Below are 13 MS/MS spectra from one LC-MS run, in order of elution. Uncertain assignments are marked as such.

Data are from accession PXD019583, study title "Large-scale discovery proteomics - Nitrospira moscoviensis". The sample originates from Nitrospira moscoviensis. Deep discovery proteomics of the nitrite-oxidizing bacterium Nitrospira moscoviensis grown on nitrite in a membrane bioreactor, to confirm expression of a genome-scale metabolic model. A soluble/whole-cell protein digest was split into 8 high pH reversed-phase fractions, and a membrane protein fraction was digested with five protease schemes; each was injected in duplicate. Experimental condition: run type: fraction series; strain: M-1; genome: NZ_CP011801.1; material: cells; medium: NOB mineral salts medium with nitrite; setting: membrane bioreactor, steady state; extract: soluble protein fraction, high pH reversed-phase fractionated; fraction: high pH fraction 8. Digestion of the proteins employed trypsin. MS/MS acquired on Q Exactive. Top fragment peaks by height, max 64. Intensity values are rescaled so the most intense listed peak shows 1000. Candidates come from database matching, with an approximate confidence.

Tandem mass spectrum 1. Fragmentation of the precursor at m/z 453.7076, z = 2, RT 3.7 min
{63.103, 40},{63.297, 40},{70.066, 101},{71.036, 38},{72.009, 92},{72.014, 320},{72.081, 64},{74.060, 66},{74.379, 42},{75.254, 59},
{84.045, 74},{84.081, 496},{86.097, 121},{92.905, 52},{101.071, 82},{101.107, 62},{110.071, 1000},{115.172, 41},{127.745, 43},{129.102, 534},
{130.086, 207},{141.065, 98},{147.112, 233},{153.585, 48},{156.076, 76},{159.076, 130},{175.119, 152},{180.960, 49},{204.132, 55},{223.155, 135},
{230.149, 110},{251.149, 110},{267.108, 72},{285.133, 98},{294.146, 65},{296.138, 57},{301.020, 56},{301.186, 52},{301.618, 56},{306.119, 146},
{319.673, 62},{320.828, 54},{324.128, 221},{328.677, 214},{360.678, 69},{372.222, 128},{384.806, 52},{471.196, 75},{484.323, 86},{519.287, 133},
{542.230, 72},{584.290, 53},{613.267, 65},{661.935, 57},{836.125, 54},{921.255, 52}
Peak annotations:
m/z 147.112: y1
m/z 294.146: y2
m/z 360.678: y6^2
m/z 324.128: b3
m/z 471.196: b4
m/z 542.230: b5
m/z 613.267: b6
m/z 129.102: y1-18
m/z 130.086: y1-17
m/z 230.149: y2-64
m/z 301.186: y3-64
m/z 372.222: y4-64
m/z 519.287: y5-64
m/z 328.677: y6-64^2
m/z 306.119: b3-18
m/z 159.076: a2
m/z 296.138: a3
m/z 84.045: imm E-18
m/z 84.081: imm K-17
m/z 101.107: imm K
m/z 110.071: imm H
Putative IDs:
  GEHFAAM[Oxidation]K - high
Explained intensity: 61%

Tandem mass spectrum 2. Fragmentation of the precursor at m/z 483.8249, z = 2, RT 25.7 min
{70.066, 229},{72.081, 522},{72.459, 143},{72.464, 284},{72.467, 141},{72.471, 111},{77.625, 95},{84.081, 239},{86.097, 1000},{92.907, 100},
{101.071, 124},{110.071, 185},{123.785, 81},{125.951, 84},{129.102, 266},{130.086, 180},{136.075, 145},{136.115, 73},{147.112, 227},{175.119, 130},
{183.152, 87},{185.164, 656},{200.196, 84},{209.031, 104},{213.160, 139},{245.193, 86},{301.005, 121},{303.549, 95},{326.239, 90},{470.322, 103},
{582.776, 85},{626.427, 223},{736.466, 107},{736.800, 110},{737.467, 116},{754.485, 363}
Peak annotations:
m/z 147.112: y1
m/z 626.427: y5
m/z 754.485: y6
m/z 213.160: b2
m/z 129.102: y1-18
m/z 130.086: y1-17
m/z 737.467: y6-17
m/z 185.164: a2
m/z 70.066: imm P
m/z 72.081: imm V
m/z 84.081: imm K-17
m/z 86.097: imm L/I
m/z 101.071: imm Q
Putative IDs:
  LVQLRPIK - fairly high
Explained intensity: 62%

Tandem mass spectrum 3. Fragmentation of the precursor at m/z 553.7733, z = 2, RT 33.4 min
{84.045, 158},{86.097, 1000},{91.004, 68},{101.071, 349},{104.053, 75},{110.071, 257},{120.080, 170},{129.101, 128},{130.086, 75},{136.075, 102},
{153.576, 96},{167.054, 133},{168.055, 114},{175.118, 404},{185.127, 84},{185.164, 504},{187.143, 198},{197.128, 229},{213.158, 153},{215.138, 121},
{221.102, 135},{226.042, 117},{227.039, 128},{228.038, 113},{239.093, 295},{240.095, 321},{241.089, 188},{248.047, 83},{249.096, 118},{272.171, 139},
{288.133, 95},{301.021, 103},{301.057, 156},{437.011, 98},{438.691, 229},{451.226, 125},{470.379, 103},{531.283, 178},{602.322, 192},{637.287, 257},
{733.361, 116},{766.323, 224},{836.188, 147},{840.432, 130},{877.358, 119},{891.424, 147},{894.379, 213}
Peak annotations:
m/z 175.118: y1
m/z 451.226: y3
m/z 637.287: y5
m/z 766.323: y6
m/z 894.379: y7
m/z 213.158: b2
m/z 877.358: y7-17
m/z 438.691: y7-18^2
m/z 185.164: a2
m/z 84.045: imm E-18
m/z 86.097: imm L/I
m/z 101.071: imm Q
m/z 120.080: imm F
Putative IDs:
  VLQEGEFER - high
Explained intensity: 45%

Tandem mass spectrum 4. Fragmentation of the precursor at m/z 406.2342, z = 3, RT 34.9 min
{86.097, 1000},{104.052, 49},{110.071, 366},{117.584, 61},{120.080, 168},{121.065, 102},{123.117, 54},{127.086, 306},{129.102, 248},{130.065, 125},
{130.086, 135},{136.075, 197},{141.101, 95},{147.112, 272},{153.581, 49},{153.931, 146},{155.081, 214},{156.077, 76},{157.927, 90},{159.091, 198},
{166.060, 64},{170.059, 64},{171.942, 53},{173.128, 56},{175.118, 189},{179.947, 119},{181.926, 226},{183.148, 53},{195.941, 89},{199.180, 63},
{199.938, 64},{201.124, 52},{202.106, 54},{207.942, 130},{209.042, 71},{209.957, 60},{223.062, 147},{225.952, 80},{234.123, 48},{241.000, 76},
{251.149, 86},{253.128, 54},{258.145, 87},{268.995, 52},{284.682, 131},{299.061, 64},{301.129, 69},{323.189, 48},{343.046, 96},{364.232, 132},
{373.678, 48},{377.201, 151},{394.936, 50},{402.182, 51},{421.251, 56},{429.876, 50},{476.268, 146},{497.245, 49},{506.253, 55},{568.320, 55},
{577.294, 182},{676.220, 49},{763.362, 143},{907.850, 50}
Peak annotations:
m/z 147.112: y1
m/z 377.201: y3
m/z 476.268: y4
m/z 364.232: b3
m/z 129.102: y1-18
m/z 130.086: y1-17
m/z 258.145: y2-18
m/z 199.180: a2
m/z 86.097: imm L/I
m/z 110.071: imm H
m/z 136.075: imm Y
Putative IDs:
  LIHYTIVTEK - fairly high
Explained intensity: 37%

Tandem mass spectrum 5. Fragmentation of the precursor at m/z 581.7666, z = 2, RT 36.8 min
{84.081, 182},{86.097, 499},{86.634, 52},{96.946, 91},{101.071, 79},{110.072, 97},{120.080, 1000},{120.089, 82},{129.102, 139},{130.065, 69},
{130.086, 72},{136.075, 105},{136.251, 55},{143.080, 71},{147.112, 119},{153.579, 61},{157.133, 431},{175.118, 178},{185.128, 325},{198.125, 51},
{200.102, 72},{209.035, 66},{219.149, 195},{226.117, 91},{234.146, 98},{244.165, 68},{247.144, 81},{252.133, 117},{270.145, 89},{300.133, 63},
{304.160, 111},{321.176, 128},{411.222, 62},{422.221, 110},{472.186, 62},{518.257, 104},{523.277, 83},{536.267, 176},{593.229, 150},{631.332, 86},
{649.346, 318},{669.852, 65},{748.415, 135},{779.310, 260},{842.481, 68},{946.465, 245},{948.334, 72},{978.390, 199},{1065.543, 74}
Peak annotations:
m/z 175.118: y1
m/z 304.160: y2
m/z 593.229: y4
m/z 779.310: y5
m/z 185.128: b2
m/z 157.133: a2
m/z 86.097: imm L/I
m/z 101.071: imm Q
Putative IDs:
  ALAQWC[Carbamidomethyl]EER - high
Explained intensity: 28%

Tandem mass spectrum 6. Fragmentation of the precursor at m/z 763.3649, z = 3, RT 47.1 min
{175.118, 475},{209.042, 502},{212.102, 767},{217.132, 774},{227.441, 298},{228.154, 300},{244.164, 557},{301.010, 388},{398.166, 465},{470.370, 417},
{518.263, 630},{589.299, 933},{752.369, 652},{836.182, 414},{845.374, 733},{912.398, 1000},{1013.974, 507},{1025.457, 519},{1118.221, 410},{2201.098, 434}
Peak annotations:
m/z 175.118: y1
m/z 518.263: y4
m/z 589.299: y5
m/z 752.369: y6
m/z 912.398: y7
m/z 1013.974: y17-17^2
m/z 217.132: a2
m/z 212.102: PN internal
Putative IDs:
  FPNIKGPHQEDIC[Carbamidomethyl]YATQNR - fairly high
Explained intensity: 51%

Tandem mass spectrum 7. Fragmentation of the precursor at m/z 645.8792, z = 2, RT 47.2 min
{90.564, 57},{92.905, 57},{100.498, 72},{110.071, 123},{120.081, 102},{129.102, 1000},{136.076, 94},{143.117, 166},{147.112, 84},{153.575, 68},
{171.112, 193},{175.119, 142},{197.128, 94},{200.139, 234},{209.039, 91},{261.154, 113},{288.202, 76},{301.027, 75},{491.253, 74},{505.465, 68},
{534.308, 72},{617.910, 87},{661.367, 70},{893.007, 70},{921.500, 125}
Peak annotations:
m/z 147.112: y1
m/z 261.154: y2
m/z 171.112: b2
m/z 129.102: y1-18
m/z 143.117: a2
m/z 120.081: imm F
Putative IDs:
  GIAKPVFFAVNK - fairly high
Explained intensity: 49%

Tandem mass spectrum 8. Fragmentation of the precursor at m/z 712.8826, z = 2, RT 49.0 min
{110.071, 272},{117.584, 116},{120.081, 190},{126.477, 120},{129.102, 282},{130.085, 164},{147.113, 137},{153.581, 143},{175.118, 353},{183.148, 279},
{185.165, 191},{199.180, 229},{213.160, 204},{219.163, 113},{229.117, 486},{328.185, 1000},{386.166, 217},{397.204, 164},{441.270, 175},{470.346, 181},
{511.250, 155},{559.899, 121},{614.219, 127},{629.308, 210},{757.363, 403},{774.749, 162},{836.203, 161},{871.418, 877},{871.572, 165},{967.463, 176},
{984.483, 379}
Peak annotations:
m/z 175.118: y1
m/z 629.308: y5
m/z 757.363: y7
m/z 871.418: y8
m/z 984.483: y9
m/z 229.117: b2
m/z 328.185: b3
m/z 441.270: b4
m/z 967.463: y9-17
m/z 185.165: VL-28 internal
m/z 213.160: VL internal
m/z 110.071: imm H
Putative IDs:
  IDVLINGAGPYHR - high
Explained intensity: 59%

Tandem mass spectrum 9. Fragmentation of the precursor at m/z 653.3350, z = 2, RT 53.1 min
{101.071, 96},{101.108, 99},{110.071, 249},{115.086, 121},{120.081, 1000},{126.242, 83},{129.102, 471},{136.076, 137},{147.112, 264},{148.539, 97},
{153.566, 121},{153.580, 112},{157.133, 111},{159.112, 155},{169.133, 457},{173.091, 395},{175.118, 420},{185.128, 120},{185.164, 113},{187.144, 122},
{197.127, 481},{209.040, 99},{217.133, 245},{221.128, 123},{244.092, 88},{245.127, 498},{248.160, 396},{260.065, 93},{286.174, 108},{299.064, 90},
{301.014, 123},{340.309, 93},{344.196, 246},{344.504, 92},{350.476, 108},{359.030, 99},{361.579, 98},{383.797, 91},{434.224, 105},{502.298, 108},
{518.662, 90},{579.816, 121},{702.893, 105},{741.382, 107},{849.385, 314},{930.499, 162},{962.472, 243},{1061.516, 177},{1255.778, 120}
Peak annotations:
m/z 147.112: y1
m/z 248.160: y2
m/z 434.224: y4
m/z 849.385: y8
m/z 962.472: y9
m/z 245.127: b2
m/z 344.196: b3
m/z 129.102: y1-18
m/z 217.133: a2
m/z 101.108: imm K
m/z 120.081: imm F
Putative IDs:
  FPVISVNDADTK - high
Explained intensity: 41%

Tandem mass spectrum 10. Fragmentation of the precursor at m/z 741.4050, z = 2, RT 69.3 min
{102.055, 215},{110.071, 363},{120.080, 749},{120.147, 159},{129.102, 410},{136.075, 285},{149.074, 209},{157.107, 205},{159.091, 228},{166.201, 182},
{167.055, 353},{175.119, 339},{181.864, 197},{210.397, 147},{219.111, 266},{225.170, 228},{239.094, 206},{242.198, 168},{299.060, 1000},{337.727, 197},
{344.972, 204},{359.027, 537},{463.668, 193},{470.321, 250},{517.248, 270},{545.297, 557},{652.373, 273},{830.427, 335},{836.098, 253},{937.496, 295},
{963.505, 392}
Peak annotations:
m/z 175.119: y1
m/z 545.297: y5
m/z 830.427: y8
m/z 652.373: b6
m/z 937.496: b9
m/z 157.107: y1-18
m/z 242.198: a2
m/z 102.055: imm E
Putative IDs:
  RIPGLDAVDEAIGR - low

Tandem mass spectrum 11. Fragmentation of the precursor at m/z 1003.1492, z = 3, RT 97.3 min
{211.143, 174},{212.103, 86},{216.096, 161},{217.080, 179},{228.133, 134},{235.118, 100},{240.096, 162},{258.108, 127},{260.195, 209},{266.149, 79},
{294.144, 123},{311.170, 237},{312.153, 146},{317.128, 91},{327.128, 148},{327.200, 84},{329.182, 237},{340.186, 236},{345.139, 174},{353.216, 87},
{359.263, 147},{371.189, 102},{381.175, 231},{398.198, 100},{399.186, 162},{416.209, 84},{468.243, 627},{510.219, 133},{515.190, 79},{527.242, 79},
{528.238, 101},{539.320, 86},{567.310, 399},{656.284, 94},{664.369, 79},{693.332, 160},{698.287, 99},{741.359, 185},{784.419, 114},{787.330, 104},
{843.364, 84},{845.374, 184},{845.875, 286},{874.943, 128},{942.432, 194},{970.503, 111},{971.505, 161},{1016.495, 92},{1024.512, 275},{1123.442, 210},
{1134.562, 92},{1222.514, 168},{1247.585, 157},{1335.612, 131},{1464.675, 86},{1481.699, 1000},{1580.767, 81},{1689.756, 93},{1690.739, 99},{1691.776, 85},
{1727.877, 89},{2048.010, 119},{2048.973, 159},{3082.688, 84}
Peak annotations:
m/z 260.195: y2
m/z 359.263: y3
m/z 784.419: y6
m/z 1247.585: y10
m/z 1481.699: y12
m/z 741.359: y12^2
m/z 1580.767: y13
m/z 2048.010: y17
m/z 1024.512: y17^2
m/z 216.096: b2
m/z 329.182: b3
m/z 416.209: b4
m/z 1464.675: y12-17
m/z 1691.776: y14-17
m/z 311.170: b3-18
m/z 312.153: b3-17
m/z 398.198: b4-18
m/z 399.186: b4-17
m/z 527.242: b5-18
m/z 656.284: b6-17
m/z 787.330: b7-17
m/z 843.364: b8-18
m/z 942.432: b9-18
m/z 211.143: PL internal
m/z 217.080: SE internal
m/z 228.133: QV internal
m/z 235.118: PH internal
m/z 240.096: EQ-18 internal
m/z 258.108: EQ internal
m/z 317.128: QMG internal
m/z 327.128: SEQ-18 internal
m/z 340.186: PLE internal
m/z 345.139: SEQ internal
m/z 371.189: LEQ internal
m/z 468.243: PLEQ internal
m/z 567.310: PLEQV internal
m/z 698.287: PHNYGE internal
Putative IDs:
  QSLSEQMGVPLEQVPHNYGEYFDVLK - fairly high
Explained intensity: 67%

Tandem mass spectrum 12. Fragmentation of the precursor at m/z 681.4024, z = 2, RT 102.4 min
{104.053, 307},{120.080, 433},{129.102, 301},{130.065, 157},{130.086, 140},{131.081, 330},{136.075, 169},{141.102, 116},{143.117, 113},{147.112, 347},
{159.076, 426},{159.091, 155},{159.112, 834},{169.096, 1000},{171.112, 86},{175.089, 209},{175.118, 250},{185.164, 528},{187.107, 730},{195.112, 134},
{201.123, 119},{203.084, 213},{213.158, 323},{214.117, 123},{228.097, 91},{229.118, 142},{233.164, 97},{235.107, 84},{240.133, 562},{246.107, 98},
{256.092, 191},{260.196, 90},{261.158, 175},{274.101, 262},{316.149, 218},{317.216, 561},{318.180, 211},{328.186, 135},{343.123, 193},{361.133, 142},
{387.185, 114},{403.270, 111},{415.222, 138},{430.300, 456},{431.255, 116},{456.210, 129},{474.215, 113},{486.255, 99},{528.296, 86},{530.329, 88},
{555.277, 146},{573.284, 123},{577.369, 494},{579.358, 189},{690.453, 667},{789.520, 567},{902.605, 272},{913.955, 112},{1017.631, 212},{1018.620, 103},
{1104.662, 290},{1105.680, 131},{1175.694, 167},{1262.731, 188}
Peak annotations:
m/z 147.112: y1
m/z 260.196: y2
m/z 317.216: y3
m/z 430.300: y4
m/z 577.369: y5
m/z 690.453: y6
m/z 789.520: y7
m/z 902.605: y8
m/z 1017.631: y9
m/z 1104.662: y10
m/z 1175.694: y11
m/z 1262.731: y12
m/z 187.107: b2
m/z 573.284: b6
m/z 129.102: y1-18
m/z 130.086: y1-17
m/z 169.096: b2-18
m/z 240.133: b3-18
m/z 555.277: b6-18
m/z 159.112: a2
m/z 131.081: SA-28 internal
m/z 143.117: LG-28 internal
m/z 159.076: SA internal
m/z 171.112: LG internal
m/z 185.164: LV-28 internal
m/z 201.123: DL-28 internal
m/z 213.158: LV internal
m/z 228.097: SAS-18 internal
m/z 229.118: DL internal
m/z 233.164: LF-28 internal
m/z 246.107: SAS internal
m/z 256.092: ASD-18 internal
m/z 261.158: LF internal
m/z 274.101: ASD internal
m/z 316.149: SDL internal
m/z 318.180: FLG internal
m/z 328.186: DLV internal
m/z 361.133: SASD internal
m/z 387.185: ASDL internal
m/z 120.080: imm F
Putative IDs:
  VSASDLVLFLGLK - high
Explained intensity: 78%

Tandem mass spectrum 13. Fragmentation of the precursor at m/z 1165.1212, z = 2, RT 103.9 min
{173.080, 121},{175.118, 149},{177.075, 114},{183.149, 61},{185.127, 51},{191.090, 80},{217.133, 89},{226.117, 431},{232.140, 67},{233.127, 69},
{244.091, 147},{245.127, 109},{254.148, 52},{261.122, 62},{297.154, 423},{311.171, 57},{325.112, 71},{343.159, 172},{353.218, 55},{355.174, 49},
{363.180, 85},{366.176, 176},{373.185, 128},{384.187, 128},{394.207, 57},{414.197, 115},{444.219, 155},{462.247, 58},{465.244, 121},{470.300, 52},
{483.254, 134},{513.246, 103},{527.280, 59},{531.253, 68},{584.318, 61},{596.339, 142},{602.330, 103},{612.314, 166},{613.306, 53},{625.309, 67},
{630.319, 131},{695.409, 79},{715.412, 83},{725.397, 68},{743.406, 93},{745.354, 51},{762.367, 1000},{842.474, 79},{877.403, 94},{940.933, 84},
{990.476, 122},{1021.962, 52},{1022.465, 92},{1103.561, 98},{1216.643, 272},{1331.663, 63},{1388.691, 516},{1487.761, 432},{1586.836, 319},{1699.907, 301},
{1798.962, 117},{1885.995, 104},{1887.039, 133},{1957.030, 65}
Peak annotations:
m/z 175.118: y1
m/z 232.140: y2
m/z 363.180: y3
m/z 462.247: y4
m/z 625.309: y5
m/z 762.367: y6
m/z 877.403: y7
m/z 990.476: y8
m/z 1103.561: y9
m/z 1216.643: y10
m/z 1331.663: y11
m/z 1388.691: y12
m/z 1487.761: y13
m/z 1586.836: y14
m/z 1699.907: y15
m/z 1798.962: y16
m/z 1885.995: y17
m/z 1957.030: y18
m/z 245.127: b2
m/z 373.185: b3
m/z 444.219: b4
m/z 531.253: b5
m/z 630.319: b6
m/z 743.406: b7
m/z 842.474: b8
m/z 355.174: b3-18
m/z 513.246: b5-18
m/z 612.314: b6-18
m/z 725.397: b7-18
m/z 217.133: a2
m/z 602.330: a6
m/z 715.412: a7
m/z 226.117: PQ internal
m/z 297.154: PQA internal
m/z 366.176: LDH internal
m/z 384.187: PQAS internal
m/z 483.254: PQASV internal
m/z 596.339: PQASVL internal
Putative IDs:
  FPQASVLVVGDLILDHYVMGR - high
Explained intensity: 76%